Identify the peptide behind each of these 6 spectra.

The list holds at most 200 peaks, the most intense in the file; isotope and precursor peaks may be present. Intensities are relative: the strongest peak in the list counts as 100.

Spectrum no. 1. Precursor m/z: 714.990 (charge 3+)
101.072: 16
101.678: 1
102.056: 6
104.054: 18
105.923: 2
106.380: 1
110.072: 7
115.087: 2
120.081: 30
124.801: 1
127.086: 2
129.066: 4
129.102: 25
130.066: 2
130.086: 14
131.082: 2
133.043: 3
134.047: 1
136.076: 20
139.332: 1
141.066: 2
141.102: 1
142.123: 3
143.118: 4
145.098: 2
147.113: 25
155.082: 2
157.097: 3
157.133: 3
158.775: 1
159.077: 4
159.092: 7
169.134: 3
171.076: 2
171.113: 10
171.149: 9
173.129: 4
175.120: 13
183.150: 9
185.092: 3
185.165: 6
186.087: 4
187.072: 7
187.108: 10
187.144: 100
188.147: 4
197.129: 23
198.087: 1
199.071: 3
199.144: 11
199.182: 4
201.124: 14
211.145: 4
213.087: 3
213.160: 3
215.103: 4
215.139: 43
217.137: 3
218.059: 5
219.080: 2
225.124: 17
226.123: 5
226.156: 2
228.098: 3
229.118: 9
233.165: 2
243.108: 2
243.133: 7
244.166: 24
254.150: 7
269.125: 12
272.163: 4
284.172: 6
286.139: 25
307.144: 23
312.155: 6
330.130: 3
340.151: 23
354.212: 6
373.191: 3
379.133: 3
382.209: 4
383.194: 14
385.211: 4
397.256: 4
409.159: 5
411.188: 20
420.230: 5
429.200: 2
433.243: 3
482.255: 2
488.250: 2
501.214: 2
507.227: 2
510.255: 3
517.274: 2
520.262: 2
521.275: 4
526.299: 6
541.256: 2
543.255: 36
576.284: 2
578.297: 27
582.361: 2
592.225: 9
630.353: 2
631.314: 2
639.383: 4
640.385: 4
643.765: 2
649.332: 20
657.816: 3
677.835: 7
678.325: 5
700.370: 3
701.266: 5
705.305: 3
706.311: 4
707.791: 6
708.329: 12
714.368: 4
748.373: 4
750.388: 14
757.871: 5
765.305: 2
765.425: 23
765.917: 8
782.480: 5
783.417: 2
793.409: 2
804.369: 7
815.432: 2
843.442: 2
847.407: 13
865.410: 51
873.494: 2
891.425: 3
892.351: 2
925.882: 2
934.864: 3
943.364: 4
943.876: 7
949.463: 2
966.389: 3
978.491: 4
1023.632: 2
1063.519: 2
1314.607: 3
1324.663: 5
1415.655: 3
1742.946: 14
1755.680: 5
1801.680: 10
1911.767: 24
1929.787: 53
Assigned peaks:
- y8, 865.410
- y5, 578.297
- y1, 147.113
- y1-H2O, 129.102
- y2, 307.144
- y6, 649.332
- immonium M, 104.054
- y1-NH3, 130.086
- y7, 750.388
- y8-H2O, 847.407
- b5, 592.225
- int. GTL-H2O, 254.150
- b7, 804.369
- y3, 420.230
- b2, 218.059
- y4, 521.275
- y9, 978.491
- int. GTL, 272.163
- b6, 705.305
- immonium C(cam), 133.043
- int. VDD, 330.130
- int. TC(cam)II, 488.250
Top candidate: GC(cam)TC(cam)IIVDDMIDTAGTLC(cam)K (high)
Modified residues: carbamidomethylation on C2, carbamidomethylation on C4 and carbamidomethylation on C18; Formula: C86H147N23O32S4; Calculated monoisotopic mass: 2141.9465 Da; Protein match: ribose-phosphate diphosphokinase (Tb10.6k15.0970, Q38A32); Neutral mass: 2141.948 Da

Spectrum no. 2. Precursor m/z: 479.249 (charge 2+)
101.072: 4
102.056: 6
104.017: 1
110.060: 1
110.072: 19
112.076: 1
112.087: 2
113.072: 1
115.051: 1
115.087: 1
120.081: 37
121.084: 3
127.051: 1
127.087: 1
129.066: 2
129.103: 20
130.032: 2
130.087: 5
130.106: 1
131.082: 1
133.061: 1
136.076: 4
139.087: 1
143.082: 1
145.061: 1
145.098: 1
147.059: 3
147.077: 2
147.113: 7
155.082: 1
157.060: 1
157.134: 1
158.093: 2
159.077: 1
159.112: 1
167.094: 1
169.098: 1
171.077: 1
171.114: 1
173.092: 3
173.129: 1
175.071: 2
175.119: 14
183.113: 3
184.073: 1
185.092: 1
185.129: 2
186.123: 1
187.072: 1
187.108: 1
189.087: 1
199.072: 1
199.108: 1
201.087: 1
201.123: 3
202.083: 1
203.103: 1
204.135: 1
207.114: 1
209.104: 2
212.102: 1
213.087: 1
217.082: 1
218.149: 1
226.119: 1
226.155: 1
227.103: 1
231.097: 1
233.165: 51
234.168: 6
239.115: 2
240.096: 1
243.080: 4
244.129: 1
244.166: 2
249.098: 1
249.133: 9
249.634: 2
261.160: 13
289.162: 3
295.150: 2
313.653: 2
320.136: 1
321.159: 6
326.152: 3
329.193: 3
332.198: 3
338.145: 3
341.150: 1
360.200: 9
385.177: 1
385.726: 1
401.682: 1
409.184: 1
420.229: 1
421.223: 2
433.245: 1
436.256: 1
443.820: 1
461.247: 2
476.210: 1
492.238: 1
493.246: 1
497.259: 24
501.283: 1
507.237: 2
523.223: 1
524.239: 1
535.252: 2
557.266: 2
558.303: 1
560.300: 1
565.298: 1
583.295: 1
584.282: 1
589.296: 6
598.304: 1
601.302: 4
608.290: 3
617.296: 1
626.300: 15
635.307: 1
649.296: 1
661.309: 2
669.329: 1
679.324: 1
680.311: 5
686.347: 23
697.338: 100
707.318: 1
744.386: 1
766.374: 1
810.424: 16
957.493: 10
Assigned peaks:
- y6, 697.338
- a2, 233.165
- immonium F, 120.081
- y4, 497.259
- immonium H, 110.072
- y7, 810.424
- y5, 626.300
- y1, 175.119
- b2, 261.160
- parent, 957.493
- y4^2, 249.133
- y3, 360.200
- immonium E, 102.056
- a2 M+1, 234.168
- y6-NH3, 680.311
- y5-H2O, 608.290
- int. AEH, 338.145
- int. AE-CO, 173.092
- y2, 289.162
- immonium F M+1, 121.084
- b3, 332.198
- y4^2 M+1, 249.634
- int. HA, 209.104
- y5^2, 313.653
- immonium R-NH3, 112.087
- y1-NH3, 158.093
- int. IA, 185.129
- int. AE, 201.087
- int. IA-CO, 157.134
- y6-H2O, 679.324
- int. AEHA, 409.184
- b5, 598.304
- int. AEH-H2O, 320.136
Top candidate: FIAEHANR (high)
Modified residues: none; Formula: C42H64N14O12; Calculated monoisotopic mass: 956.4828 Da; Protein match: Uncharacterized protein (Tb09.160.2130, Q38FI0); Neutral mass: 956.483 Da

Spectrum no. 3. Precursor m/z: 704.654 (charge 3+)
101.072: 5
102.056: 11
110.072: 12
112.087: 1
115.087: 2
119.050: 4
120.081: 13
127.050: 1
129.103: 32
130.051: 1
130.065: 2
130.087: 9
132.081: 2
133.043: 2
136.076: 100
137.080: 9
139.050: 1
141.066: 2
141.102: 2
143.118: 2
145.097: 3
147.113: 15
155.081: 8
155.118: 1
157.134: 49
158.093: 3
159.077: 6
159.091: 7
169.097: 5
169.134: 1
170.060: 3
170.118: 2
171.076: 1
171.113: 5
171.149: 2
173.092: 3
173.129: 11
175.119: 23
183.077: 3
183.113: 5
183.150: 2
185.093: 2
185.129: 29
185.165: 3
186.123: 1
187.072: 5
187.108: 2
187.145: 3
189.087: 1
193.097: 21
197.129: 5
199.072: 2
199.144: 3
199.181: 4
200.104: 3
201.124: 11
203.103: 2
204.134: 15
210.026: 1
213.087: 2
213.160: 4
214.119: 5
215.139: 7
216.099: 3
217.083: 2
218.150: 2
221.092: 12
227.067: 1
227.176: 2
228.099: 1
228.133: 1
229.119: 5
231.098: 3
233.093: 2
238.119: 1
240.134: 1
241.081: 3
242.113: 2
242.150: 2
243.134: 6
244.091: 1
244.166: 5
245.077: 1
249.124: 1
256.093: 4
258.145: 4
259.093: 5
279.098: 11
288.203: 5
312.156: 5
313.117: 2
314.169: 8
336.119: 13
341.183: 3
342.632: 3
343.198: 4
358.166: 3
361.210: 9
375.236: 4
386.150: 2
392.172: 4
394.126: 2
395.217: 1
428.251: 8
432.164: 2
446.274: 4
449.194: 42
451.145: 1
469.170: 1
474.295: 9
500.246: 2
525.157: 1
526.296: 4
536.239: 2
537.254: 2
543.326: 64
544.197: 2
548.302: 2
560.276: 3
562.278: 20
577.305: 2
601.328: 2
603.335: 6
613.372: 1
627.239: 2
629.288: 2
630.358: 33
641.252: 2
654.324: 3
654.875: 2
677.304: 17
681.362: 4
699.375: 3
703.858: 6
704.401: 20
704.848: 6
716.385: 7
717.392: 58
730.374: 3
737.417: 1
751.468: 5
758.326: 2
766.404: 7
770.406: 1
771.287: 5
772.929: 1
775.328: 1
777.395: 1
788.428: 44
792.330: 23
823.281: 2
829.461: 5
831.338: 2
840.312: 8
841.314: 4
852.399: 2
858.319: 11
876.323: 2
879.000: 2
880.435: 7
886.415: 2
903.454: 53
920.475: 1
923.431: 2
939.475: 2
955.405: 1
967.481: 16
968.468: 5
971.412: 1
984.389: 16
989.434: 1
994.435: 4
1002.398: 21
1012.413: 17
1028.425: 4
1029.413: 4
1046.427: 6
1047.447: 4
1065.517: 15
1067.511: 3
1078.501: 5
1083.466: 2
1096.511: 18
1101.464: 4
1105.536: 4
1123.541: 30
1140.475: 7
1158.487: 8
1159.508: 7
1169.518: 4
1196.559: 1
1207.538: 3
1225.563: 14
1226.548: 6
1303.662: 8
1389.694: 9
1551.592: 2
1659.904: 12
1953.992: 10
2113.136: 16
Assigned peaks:
- immonium Y, 136.076
- y5, 543.326
- y7, 717.392
- y9, 903.454
- y8, 788.428
- y6, 630.358
- y11, 1123.541
- y1, 175.119
- y11^2, 562.278
- int. GYD, 336.119
- b10-H2O, 858.319
- immonium Y M+1, 137.080
- b9-H2O, 771.287
- a1, 101.072
- y2, 288.203
- y5-NH3, 526.296
- b12-NH3, 1029.413
- y3, 375.236
- int. SLG, 258.145
- y11-H2O, 1105.536
- y4, 446.274
- b12-H2O, 1028.425
- y1-NH3, 158.093
- b2, 200.104
- b2-NH3, 183.077
- int. GTG, 216.099
- y7-H2O, 699.375
- b7-H2O, 627.239
- b6, 544.197
- b5-H2O, 469.170
- int. AGD, 244.091
- int. SLG-H2O, 240.134
- b11-H2O, 971.412
- immonium R-NH3, 112.087
Top candidate: QAGDDGTGSSLGYDASSPASLR (high)
Modified residues: none; Formula: C85H134N26O37; Calculated monoisotopic mass: 2110.9403 Da; Protein match: Kinesin-like protein (Tb10.61.1750, Q388B7); Neutral mass: 2110.940 Da

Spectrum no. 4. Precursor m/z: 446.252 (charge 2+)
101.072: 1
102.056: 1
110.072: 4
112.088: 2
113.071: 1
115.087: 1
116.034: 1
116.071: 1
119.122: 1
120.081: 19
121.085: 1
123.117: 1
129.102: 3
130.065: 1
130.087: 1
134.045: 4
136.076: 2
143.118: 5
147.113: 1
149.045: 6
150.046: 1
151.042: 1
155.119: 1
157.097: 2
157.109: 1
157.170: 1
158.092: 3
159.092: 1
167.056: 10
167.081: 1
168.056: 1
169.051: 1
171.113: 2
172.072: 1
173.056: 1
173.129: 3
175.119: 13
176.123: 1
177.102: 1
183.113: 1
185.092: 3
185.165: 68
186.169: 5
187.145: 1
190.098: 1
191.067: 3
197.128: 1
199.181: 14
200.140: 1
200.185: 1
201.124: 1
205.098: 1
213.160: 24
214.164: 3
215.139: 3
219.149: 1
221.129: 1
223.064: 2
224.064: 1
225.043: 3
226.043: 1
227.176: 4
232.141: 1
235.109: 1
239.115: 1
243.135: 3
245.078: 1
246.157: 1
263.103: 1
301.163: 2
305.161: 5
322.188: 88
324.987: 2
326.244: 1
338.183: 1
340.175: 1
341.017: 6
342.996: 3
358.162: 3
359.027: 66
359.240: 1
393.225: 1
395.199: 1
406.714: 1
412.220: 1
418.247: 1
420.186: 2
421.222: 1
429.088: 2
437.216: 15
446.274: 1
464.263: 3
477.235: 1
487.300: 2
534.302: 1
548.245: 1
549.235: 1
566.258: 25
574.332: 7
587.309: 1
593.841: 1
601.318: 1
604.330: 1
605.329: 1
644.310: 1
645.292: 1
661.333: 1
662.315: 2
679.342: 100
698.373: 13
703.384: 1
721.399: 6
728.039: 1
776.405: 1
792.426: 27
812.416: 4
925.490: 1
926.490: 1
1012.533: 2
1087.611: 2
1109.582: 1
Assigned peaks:
- y5, 679.342
- y2, 322.188
- a2, 185.165
- y6, 792.426
- y4, 566.258
- b2, 213.160
- immonium F, 120.081
- y3, 437.216
- int. LL-CO, 199.181
- y1, 175.119
- a2 M+1, 186.169
- y2-NH3, 305.161
- int. LL, 227.176
- int. LE-CO, 215.139
- y1-NH3, 158.092
- int. LE, 243.135
- b2 M+1, 214.164
- int. LED, 358.162
- y5-NH3, 662.315
- y3-NH3, 420.186
- immonium R-NH3, 112.088
- int. DF-CO, 235.109
- y4-H2O, 548.245
- int. DF, 263.103
- y4-NH3, 549.235
- immonium F M+1, 121.085
- immonium E, 102.056
- int. LL-CO M+1, 200.185
- y5^2, 340.175
- y1 M+1, 176.123
- int. ED, 245.078
- b3, 326.244
- y1-H2O, 157.109
- y5-H2O, 661.333
Top candidate: VLLEDFR (high)
Modified residues: none; Formula: C41H66N10O12; Calculated monoisotopic mass: 890.4862 Da; Protein match: PX domain-containing protein (Tb07.26A24.860, Q57X66); Neutral mass: 890.489 Da

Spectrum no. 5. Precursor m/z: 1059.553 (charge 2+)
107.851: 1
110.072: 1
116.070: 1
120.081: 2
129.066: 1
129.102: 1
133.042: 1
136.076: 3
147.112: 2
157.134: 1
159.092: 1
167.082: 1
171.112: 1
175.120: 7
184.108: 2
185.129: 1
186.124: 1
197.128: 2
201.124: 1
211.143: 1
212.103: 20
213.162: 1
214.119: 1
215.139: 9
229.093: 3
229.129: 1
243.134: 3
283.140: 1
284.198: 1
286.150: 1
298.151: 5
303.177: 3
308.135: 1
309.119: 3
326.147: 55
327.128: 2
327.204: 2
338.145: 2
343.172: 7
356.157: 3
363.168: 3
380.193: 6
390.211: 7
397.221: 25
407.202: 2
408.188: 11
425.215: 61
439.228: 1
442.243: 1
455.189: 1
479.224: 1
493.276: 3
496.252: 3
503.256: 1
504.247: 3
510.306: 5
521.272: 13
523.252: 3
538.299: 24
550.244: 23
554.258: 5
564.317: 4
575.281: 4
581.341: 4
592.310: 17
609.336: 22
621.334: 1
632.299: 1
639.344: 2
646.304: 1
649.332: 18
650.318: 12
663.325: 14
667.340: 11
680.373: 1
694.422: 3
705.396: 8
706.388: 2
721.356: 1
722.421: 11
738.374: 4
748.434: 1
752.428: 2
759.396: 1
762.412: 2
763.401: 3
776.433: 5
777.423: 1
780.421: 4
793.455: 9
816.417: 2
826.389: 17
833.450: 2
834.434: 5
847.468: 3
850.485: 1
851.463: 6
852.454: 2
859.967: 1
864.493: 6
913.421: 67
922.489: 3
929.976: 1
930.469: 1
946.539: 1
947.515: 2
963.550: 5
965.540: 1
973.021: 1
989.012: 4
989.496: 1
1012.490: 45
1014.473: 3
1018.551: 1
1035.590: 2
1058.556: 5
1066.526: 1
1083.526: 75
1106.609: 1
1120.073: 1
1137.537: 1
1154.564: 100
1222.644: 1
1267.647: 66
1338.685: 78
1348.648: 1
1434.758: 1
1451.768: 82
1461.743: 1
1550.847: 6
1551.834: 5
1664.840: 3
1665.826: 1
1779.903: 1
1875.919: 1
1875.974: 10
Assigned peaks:
- y10, 1154.564
- y13, 1451.768
- y12, 1338.685
- y9, 1083.526
- y7, 913.421
- y11, 1267.647
- int. PNNV, 425.215
- int. PNN, 326.147
- y8, 1012.490
- int. PNNVL, 538.299
- y4, 550.244
- int. PNNVLA, 609.336
- int. PN, 212.103
- b6-H2O, 649.332
- y6, 826.389
- y5, 663.325
- b6-NH3, 650.318
- b6, 667.340
- y17, 1875.974
- a2, 215.139
- y1, 175.120
- y3, 390.211
- y14, 1550.847
- b8, 851.463
- b8-NH3, 834.434
- b7, 780.421
- y2, 303.177
- b2, 243.134
- b7-NH3, 763.401
- immonium Y, 136.076
- int. NN, 229.093
- b7-H2O, 762.412
- int. PN-CO, 184.108
- int. NVL, 327.204
- b8-H2O, 833.450
- b9-NH3, 947.515
- b10, 1035.590
- a7, 752.428
- a6, 639.344
- y5-NH3, 646.304
- int. IPNN, 439.228
- y2-NH3, 286.150
- b9-H2O, 946.539
- y10-NH3, 1137.537
- int. NV, 214.119
- y17-NH3^2, 929.976
- int. LA, 185.129
- int. IP, 211.143
- int. VLA, 284.198
- b10-NH3, 1018.551
- immonium C(cam), 133.042
- int. AV, 171.112
- int. VL, 213.162
- int. NV-CO, 186.124
- int. LA-CO, 157.134
Top candidate: EIPNNVLALAAVSYLC(cam)SQR (high)
Modified residues: carbamidomethylation on C16; Formula: C92H152N26O29S; Calculated monoisotopic mass: 2117.0939 Da; Protein match: 3-methylcrotonyl-CoA carboxylase, putative (Tb08.10K10.840, Q57YQ4); Neutral mass: 2117.091 Da

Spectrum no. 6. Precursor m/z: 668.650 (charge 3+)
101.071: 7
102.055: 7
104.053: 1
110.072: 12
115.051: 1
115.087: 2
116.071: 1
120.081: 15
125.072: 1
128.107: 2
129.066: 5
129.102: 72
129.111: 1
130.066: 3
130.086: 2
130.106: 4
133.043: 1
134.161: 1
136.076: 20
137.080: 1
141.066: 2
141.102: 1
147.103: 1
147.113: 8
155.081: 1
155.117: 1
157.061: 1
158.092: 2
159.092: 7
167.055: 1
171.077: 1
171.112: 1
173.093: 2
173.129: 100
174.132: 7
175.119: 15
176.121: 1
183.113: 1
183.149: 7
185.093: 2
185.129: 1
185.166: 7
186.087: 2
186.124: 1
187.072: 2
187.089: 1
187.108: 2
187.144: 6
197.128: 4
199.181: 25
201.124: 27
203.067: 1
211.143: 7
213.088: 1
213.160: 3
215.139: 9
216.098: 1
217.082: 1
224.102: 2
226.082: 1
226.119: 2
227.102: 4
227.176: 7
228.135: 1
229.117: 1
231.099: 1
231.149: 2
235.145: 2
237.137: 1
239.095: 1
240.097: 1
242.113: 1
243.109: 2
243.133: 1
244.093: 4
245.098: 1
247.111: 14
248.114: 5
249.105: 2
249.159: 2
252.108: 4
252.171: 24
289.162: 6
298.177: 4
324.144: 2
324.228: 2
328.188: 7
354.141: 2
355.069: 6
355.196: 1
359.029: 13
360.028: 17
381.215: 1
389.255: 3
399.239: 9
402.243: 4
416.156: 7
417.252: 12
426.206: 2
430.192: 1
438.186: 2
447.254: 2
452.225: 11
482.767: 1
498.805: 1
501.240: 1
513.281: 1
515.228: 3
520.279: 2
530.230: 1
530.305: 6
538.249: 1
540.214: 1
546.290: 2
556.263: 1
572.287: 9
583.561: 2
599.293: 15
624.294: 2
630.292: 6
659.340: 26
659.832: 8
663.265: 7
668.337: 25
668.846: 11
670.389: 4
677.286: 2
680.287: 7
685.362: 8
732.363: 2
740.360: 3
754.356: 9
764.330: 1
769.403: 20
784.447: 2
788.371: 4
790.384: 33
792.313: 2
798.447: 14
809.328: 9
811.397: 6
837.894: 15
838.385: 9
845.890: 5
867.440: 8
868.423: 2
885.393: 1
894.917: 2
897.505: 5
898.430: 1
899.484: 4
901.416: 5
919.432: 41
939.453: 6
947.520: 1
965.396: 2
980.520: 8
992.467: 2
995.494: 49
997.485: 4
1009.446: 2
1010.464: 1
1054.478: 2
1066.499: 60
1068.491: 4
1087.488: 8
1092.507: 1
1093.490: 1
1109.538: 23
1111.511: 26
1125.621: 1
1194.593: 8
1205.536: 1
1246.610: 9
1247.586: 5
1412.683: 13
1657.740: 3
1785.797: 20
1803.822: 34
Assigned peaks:
- a2, 173.129
- y9, 995.494
- y16, 1803.822
- b2, 201.124
- y10, 1109.538
- immonium Y, 136.076
- y7, 769.403
- y16-H2O, 1785.797
- y5, 599.293
- y15^2, 837.894
- immonium F, 120.081
- y1, 175.119
- immonium H, 110.072
- y4, 452.225
- immonium E, 102.055
- immonium W, 159.092
- a2 M+1, 174.132
- immonium Q, 101.071
- y3, 289.162
- int. EGG, 244.093
- y15-NH3, 1657.740
- int. GGQ, 243.109
- y1-NH3, 158.092
- b9, 1009.446
- int. WHN, 438.186
- b2-H2O, 183.113
- y1 M+1, 176.121
- y10-NH3, 1092.507
- int. EGG-H2O, 226.082
- immonium Y M+1, 137.080
- int. EGG M+1, 245.098
Top candidate: SLEGGQWHNPEGLFYGGR (high)
Modified residues: none; Formula: C90H126N26O27; Calculated monoisotopic mass: 2002.9286 Da; Protein match: DUF2817 domain-containing protein (Tb06.26G9.1010, Q586Z8); Neutral mass: 2002.928 Da

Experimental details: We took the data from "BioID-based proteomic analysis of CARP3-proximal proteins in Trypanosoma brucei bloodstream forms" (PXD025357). Material from Trypanosoma brucei was analysed. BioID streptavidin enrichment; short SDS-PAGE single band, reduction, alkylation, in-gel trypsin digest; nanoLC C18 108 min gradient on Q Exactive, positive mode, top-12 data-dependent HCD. The proteins underwent trypsin digestion. Data acquired on Q Exactive. Processing: isotope clusters collapsed and converted to charge 1; other peaks left as measured.